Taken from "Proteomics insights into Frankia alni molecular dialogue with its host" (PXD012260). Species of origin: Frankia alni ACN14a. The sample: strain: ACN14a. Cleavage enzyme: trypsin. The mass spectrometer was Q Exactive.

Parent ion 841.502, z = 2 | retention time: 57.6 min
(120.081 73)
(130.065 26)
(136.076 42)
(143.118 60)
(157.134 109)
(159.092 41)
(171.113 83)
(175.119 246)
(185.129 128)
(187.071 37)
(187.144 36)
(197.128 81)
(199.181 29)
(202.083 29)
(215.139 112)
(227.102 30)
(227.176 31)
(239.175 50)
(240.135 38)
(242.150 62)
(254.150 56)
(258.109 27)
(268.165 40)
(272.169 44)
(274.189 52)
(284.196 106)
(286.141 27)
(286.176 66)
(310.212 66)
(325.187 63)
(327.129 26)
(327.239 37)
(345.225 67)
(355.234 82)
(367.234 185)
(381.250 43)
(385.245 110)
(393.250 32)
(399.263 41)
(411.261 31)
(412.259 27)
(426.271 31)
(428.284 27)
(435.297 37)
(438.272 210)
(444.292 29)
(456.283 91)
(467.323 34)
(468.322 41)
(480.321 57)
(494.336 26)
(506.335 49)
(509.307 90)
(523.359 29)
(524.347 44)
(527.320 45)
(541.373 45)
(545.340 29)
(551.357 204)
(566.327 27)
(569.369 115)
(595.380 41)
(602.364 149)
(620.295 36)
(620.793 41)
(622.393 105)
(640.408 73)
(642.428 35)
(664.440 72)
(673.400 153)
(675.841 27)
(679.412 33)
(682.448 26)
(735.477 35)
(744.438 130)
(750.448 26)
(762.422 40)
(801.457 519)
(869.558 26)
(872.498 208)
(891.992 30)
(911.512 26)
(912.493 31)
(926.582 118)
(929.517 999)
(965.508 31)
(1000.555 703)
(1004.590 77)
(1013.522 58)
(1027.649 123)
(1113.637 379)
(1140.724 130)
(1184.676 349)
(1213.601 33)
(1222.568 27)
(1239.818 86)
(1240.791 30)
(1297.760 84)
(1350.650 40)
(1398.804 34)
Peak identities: 175.119 = y(1) +R | 274.189 = y(2) +V | 345.225 = y(3) +A | 444.292 = y(4) +V | 545.340 = y(5) +T | 602.364 = y(6) +G | 673.400 = y(7) +A | 744.438 = y(8) +A | 801.457 = y(9) +G | 872.498 = y(10) +A | 929.517 = y(11) +G | 1000.555 = y(12) +A | 1113.637 = y(13) +L | 1184.676 = y(14) +A | 1297.760 = y(15) +L | 1398.804 = y(16) +T | 171.113 = b(2) +GL | 284.196 = b(3) +L | 385.245 = b(4) +T | 569.369 = b(6) +LA | 682.448 = b(7) +L | 911.512 = y(11)-H2O | 912.493 = y(11)-NH3 | 367.234 = b(4)-H2O | 480.321 = b(5)-H2O | 551.357 = b(6)-H2O | 664.440 = b(7)-H2O | 735.477 = b(8)-H2O | 143.118 = a(2) | 541.373 = a(6) | 157.134 = internal LA-CO | 185.129 = internal LA | 187.144 = internal LT-CO | 197.128 = internal LT-H2O | 199.181 = internal LL-CO | 215.139 = internal LT | 227.176 = internal LL | 242.150 = internal LAG | 268.165 = internal TLA-H2O | 286.176 = internal TLA | 399.263 = internal LTLA
Ranking:
- GLLTLALAGAGAAGTVAVR, 99%
Modified residues: none
Formula: C74H132N22O22
Theoretical neutral mass: 1680.9887 Da
Backbone bonds with an ion: 17 of 18
From protein: Uncharacterized protein (FRAAL6767, Q0RAZ8)
Protein's organism: Frankia alni
Neutral mass: 1680.989 Da
Likely co-fragmented peptide: GEASVVLTGGGIGIALLR [z=2] - 187.071 = b(2) | 258.109 = b(3) | 642.428 = y(6) | 869.558 = y(9) | 926.582 = y(10)